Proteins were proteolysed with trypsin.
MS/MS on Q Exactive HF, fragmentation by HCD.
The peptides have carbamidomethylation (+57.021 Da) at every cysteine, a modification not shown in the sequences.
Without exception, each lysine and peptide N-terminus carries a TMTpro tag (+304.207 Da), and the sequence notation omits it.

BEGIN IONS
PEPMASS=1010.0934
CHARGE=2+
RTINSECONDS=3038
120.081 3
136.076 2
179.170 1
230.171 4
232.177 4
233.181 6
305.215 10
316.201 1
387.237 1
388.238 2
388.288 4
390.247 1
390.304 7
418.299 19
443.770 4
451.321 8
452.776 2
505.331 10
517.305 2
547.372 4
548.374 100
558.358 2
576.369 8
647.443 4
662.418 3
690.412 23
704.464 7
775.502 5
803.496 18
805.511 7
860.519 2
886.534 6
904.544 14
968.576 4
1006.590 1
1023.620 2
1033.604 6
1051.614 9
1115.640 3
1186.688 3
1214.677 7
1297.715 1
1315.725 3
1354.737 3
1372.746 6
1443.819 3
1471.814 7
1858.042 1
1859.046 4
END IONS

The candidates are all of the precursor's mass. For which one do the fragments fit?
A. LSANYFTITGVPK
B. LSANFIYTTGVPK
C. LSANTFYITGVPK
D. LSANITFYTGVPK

D

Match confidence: 0.99
Assignments: 548.37 [y2] | 690.41 [b4] | 418.30 [b1] | 803.50 [b5] | 904.54 [b6] | 305.22 [tag ion] | 505.33 [b2] | 1051.61 [b7] | 451.32 [y1] | 576.37 [b3] | 390.30 [a1] | 704.46 [y4] | 1214.68 [b8] | 1471.81 [b11] | 805.51 [y5] | 1372.75 [b10] | 1033.60 [b7-H2O] | 886.53 [b6-H2O] | 775.50 [a5] | 968.58 [y6] | 647.44 [y3] | 1443.82 [y10] | 1315.73 [b9] | 120.08 [Imm-F] | 662.42 [a4] | 1115.64 [y7] | 1354.74 [b10-H2O] | 1186.69 [a8] | 1023.62 [a7] | 136.08 [Imm-Y] | 558.36 [b3-H2O] | 1297.72 [b9-H2O]